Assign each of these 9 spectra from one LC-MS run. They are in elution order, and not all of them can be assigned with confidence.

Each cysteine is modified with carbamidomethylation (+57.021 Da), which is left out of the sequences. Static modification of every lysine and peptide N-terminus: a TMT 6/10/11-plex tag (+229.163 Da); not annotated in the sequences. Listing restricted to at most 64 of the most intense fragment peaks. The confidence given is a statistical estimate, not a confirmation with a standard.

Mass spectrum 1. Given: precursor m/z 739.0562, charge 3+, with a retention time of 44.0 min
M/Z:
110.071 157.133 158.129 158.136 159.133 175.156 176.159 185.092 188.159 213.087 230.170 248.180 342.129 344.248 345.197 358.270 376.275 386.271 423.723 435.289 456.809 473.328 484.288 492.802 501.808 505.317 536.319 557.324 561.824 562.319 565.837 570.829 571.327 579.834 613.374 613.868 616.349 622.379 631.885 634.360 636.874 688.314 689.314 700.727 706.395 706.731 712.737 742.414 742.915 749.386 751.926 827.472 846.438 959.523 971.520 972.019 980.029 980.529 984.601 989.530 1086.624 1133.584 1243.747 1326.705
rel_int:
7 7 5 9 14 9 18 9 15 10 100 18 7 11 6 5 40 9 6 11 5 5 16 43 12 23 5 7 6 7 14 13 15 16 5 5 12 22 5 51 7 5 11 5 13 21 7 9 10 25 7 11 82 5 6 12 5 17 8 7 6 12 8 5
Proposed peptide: RKGS[Phospho]DSSIPDEEK [0.98]
Source protein: Probable JmjC domain-containing histone demethylation protein 2C (JMJD1C, Q15652) | Protein's organism: Homo sapiens
Peaks accounted for: tag ion 230.170, y(5) 846.438, y(3) 634.360, b(5)-H3PO4++ 492.802, y(1) 376.275, y(4) 749.386, y(2) 505.317, parent-H3PO4+++ iso1 706.731, b(7)-H3PO4++ 579.834, parent-H3PO4+++ 706.395, y(3)-H2O 616.349, y(8) 1133.584, b(4)-H3PO4++ 435.289, b(10)-H3PO4++ iso1 742.915, int(PD) 213.087, b(1) 386.271, int(PD-CO) 185.092, b(10)-H3PO4++ 742.414, b(5)-H3PO4 984.601, int(PDE) 342.129, y(5)++ 423.723, b(6)-H3PO4++ 536.319, y(6) 959.523

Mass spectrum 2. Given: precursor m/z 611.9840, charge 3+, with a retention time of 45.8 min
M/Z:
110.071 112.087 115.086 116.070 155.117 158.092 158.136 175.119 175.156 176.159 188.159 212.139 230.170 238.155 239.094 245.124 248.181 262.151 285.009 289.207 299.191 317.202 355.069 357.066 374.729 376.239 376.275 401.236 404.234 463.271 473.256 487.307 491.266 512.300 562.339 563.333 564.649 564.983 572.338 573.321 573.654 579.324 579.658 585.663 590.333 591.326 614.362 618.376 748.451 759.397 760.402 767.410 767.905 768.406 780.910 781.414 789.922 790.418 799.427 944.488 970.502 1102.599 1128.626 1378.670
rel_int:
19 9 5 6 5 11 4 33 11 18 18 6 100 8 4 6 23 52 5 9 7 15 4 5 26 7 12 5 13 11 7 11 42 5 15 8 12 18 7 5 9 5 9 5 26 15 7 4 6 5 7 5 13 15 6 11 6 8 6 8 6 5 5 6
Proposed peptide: SSSVTS[Phospho]IDKESR [0.70]; alternatively SSSVT[Phospho]SIDKESR [0.25]
Too few site-determining ions to place the modification firmly.
Source protein: Syntaxin-binding protein 5 (STXBP5, Q5T5C0) | Protein's organism: Homo sapiens
Peaks accounted for under the best match: tag ion 230.170, y(2) 262.151, b(3) 491.266, y(1) 175.119, y(4)++ 374.729, b(4) 590.333, a(4) 562.339, b(1) 317.202, b(2) 404.234, y(1)-NH3 158.092, a(3) 463.271, immonium R-NH3 112.087, parent-H3PO4+++ iso1 579.658, a(1) 289.207, b(3)-H2O 473.256, b(6)-H3PO4 760.402, a(2) 376.239, y(2)-NH3 245.124, y(4) 748.451, parent-H3PO4+++ 579.324

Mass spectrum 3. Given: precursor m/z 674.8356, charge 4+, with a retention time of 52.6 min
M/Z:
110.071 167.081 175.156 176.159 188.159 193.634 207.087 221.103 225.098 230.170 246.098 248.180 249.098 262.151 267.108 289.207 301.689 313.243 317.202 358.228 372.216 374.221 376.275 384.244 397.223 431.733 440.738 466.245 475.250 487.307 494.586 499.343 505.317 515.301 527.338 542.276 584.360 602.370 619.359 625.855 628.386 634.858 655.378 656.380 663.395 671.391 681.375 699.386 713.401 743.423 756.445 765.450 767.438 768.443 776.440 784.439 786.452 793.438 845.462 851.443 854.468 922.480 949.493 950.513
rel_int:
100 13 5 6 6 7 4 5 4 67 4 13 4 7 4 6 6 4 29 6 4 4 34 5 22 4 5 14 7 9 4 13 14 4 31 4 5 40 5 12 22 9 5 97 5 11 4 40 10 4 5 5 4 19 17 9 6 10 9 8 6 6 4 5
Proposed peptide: SPLEHSS[Phospho]PEKEAPS[Phospho]PEK [0.75]; alternatively SPLEHS[Phospho]SPEKEAPS[Phospho]PEK [0.25]
Too few site-determining ions to place the modification firmly.
Source protein: Unconventional myosin-IXb (MYO9B, Q13459) | Protein's organism: Homo sapiens
Peaks accounted for under the best match: immonium H 110.071, b(4) 656.380, tag ion 230.170, y(3) 602.370, y(1) 376.275, b(3) 527.338, b(1) 317.202, a(4) 628.386, b(5)++ 397.223, y(5)-H3PO4 768.443, y(10)-H3PO4++ 776.440, y(2) 505.317, a(3) 499.343, y(4)-H3PO4 671.391, int(PEKE) 713.401, b(5) 793.438, y(2)-H2O 487.307, int(PEKEA) 784.439, a(1) 289.207, y(3)++ 301.689, b(6)++ 440.738, y(3)-H2O 584.360, a(5) 765.450, y(8)-H3PO4++ 663.395, b(6)-H2O++ 431.733, int(EH) 267.108, int(EH-H2O) 249.098, int(HS) 225.098, int(HS-H2O) 207.087, b(7)-H3PO4 949.493

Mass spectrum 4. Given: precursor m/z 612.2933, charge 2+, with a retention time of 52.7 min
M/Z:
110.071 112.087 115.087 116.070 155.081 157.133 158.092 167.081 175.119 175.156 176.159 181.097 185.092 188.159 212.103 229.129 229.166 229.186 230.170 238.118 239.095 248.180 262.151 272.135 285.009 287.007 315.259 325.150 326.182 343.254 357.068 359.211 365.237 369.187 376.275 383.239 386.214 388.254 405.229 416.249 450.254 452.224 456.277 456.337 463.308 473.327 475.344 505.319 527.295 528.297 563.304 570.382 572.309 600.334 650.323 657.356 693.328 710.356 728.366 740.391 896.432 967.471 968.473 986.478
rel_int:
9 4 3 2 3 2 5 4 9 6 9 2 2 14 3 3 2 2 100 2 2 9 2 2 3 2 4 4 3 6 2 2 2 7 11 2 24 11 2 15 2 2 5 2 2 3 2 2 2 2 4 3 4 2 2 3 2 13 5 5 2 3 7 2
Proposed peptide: WPSGT[Phospho]PGGR [0.99]
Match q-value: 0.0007 | Source protein: DENN domain-containing protein 4B (DENND4B, O75064) | Protein's organism: Homo sapiens
Peaks accounted for: tag ion 230.170, y(4) 386.214, b(1) 416.249, y(8)-H3PO4 710.356, a(1) 388.254, y(1) 175.119, y(4)-NH3 369.187, b(5)-H3PO4 740.391, y(1)-NH3 158.092, immonium R-NH3 112.087, parent-H3PO4++ 563.304, b(4) 657.356, int(PGG) 212.103, y(3)-NH3 272.135, b(3) 600.334

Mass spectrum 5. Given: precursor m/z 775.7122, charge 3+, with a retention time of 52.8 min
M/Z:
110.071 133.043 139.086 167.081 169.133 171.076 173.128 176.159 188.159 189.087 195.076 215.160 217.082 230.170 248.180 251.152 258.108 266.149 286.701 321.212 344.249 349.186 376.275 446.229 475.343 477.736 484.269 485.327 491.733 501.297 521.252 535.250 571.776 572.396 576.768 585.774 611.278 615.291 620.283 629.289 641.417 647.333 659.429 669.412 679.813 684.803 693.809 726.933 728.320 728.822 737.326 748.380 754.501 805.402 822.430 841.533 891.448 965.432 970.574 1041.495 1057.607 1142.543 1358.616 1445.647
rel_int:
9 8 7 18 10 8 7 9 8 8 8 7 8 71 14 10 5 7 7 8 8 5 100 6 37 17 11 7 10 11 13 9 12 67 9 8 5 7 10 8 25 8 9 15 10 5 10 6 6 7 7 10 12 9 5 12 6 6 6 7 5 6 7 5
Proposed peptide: RDYTGCSTSESLS[Phospho]PVK [0.95]
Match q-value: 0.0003 | Source protein: Myelin protein zero-like protein 1 (MPZL1, O95297) | Protein's organism: Homo sapiens
Peaks accounted for: y(1) 376.275, tag ion 230.170, y(3) 572.396, y(2) 475.343, y(4)-H3PO4 641.417, y(6)-H3PO4 841.533, y(5)-H3PO4 754.501, b(2)-NH3 484.269, b(2) 501.297, b(10)++ 693.809, b(6)++ 491.733, b(4)-NH3 748.380, b(9)-H2O++ 620.283, b(2)++ 251.152, b(7)++ 535.250, b(8)-H2O++ 576.768, b(5)-NH3 805.402, b(9)++ 629.289, b(8)++ 585.774, b(3)-NH3 647.333, int(ST-H2O) 171.076, immonium C(cam) 133.043, y(4)-H3PO4++ 321.212, int(SE) 217.082, int(ST) 189.087, b(11)++ 737.326, b(11)-H2O++ iso1 728.822, y(3)++ 286.701, b(11)-H2O++ 728.320, b(6)-NH3 965.432, y(7)-H3PO4 970.574, b(10)-H2O++ 684.803, b(5) 822.430, y(8)-H3PO4 1057.607

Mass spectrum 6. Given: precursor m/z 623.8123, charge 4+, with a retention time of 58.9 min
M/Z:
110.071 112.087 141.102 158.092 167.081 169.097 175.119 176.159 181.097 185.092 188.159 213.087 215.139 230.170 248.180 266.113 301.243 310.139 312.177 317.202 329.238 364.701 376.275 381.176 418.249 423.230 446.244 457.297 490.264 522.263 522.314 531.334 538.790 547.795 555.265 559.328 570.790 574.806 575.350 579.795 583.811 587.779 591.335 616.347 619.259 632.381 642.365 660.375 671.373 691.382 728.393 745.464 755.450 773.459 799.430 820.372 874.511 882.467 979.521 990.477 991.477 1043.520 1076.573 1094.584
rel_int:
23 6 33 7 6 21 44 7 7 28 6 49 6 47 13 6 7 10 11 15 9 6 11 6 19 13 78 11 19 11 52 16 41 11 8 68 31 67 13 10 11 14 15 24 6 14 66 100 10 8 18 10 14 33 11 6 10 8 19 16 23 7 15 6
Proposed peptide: SELTLTPDPAPPM[Oxidation]AHS[Phospho]PLHR [0.99]
Source protein: Sphingosine kinase 2 (SPHK2, Q9NRA0) | Protein's organism: Homo sapiens
Peaks accounted for: b(4) 660.375, b(2) 446.244, b(3) 559.328, b(4)-H2O 642.365, y(4) 522.314, int(PD) 213.087, tag ion 230.170, y(1) 175.119, int(PA-CO) 141.102, b(5) 773.459, y(10)-H3PO4++ 570.790, int(PD-CO) 185.092, immonium H 110.071, int(PA) 169.097, a(2) 418.249, y(6)-H3PO4 728.393, a(3) 531.334, b(1) 317.202, y(5)-H3PO4 591.335, a(4) 632.381, b(5)-H2O 755.450, y(7)-H3PO4 799.430, y(2) 312.177, y(9)-H3PO4++ 522.263, a(5) 745.464, int(PDP) 310.139, b(6) 874.511, y(1)-NH3 158.092, y(9)-H3PO4 1043.520, int(PDPA) 381.176, int(LT) 215.139, y(6)-H3PO4++ 364.701, immonium R-NH3 112.087

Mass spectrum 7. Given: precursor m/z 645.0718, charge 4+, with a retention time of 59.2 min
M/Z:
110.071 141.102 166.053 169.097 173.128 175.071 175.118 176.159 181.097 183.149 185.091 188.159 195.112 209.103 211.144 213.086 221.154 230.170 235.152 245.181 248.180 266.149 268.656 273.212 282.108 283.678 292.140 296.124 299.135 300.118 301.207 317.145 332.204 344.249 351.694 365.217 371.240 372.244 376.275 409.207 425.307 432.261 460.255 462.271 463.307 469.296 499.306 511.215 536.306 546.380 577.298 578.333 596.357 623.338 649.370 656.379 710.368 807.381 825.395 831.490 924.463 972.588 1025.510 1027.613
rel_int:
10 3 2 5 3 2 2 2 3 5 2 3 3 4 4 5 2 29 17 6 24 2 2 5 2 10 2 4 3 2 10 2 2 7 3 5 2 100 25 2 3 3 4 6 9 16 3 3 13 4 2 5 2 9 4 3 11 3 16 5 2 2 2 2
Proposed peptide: AAPPPPALT[Phospho]PDSQTVDSSCK [0.85]; alternatively AAPPPPALTPDS[Phospho]QTVDSSCK [0.15]
Too few site-determining ions to place the modification firmly.
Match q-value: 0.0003 | Source protein: Splicing factor, arginine/serine-rich 19 (SCAF1, Q9H7N4) | Protein's organism: Homo sapiens
Peaks accounted for under the best match: b(2) 372.244, tag ion 230.170, y(1) 376.275, b(3) 469.296, y(5) 825.395, y(2) 536.306, y(4) 710.368, b(1) 301.207, y(3) 623.338, a(2) 344.249, b(7) 831.490, int(AP) 169.097, int(PD) 213.086, a(1) 273.212, int(PPPPA) 460.255, int(SQT-H2O) 299.135, y(5)-H2O 807.381, int(AP-CO) 141.102, int(PP) 195.112, b(9)-H3PO4 1027.613, y(7) 1025.510, int(APP) 266.149, int(PDS) 300.118, y(6) 924.463, int(SS) 175.071, int(PDS-H2O) 282.108, y(2)++ 268.656, int(PD-CO) 185.091, int(SQT) 317.145

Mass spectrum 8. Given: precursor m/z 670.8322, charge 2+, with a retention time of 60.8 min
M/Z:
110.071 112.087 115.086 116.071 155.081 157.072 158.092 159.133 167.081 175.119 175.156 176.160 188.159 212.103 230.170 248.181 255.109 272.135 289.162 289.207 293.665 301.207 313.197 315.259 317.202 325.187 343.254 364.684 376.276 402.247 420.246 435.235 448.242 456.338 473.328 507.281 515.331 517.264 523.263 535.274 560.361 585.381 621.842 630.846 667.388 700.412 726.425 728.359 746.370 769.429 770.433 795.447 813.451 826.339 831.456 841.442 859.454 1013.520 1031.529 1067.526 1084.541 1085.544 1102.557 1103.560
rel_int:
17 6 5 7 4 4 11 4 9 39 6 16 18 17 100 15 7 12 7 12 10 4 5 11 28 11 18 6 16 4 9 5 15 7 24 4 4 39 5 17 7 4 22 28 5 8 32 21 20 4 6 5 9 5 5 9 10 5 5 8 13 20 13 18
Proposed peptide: SMS[Phospho]PNLLNR [0.99]
Source protein: Meiosis regulator and mRNA stability factor 1 (MARF1, Q9Y4F3) | Protein's organism: Homo sapiens
Peaks accounted for: tag ion 230.170, b(3)-H3PO4 517.264, y(1) 175.119, y(6) 726.425, b(1) 317.202, parent-H3PO4++ 621.842, b(5)-H3PO4 728.359, b(2) 448.242, a(1) 289.207, y(2)-NH3 272.135, y(1)-NH3 158.092, int(PNL) 325.187, b(6)-H3PO4 841.442, a(2) 420.246, y(2) 289.162, immonium R-NH3 112.087, b(5) 826.339, y(7)-H3PO4 795.447, y(4) 515.331, y(3) 402.247

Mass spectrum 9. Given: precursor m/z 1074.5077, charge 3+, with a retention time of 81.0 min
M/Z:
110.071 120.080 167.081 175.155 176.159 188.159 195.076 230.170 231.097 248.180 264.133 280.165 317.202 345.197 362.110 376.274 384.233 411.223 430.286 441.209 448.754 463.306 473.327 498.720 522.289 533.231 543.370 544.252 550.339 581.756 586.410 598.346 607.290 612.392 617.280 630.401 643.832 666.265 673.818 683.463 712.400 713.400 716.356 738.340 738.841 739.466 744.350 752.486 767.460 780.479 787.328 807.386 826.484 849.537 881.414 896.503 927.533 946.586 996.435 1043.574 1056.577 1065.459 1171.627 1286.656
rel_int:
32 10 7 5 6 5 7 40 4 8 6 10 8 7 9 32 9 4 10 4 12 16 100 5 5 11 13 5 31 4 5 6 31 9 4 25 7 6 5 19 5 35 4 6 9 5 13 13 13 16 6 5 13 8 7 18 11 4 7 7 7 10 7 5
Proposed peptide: DFDHHDS[Phospho]PALEVFTEQPPS[Phospho]PLPK [0.99]
Source protein: Transmembrane protein 131 (TMEM131, Q92545) | Protein's organism: Homo sapiens
Peaks accounted for: y(2) 473.327, tag ion 230.170, immonium H 110.071, y(1) 376.274, b(3) 607.290, y(4) 683.463, b(4) 744.350, y(5)-H3PO4 752.486, b(7)-H3PO4++ 533.231, b(7)-H3PO4 1065.459, immonium F 120.080, b(11)-H3PO4++ iso1 738.841, int(PPS[Phospho]) 362.110, y(6)-H3PO4 849.537, a(1) 317.202, b(5) 881.414, b(6) 996.435, b(1) 345.197, b(11)++ 787.328, b(11)-H3PO4++ 738.340, b(9)++ 666.265, y(3) 586.410, b(10)-H3PO4++ 673.818, b(6)++ 498.720, b(9)-H3PO4++ 617.280, int(PALE) 411.223, int(TE) 231.097, a(4) 716.356, b(5)++ 441.209, b(8)-H3PO4++ 581.756, y(7)-H3PO4 946.586

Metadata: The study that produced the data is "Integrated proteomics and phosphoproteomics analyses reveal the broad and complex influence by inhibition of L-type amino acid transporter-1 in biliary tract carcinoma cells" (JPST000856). The sample comes from Homo sapiens. The sample: strain: KKU-100; material: biliary tract cancer cells; extract: IMAC phosphopeptide enrichment. Protein cleavage by trypsin. Source instrument: Q Exactive.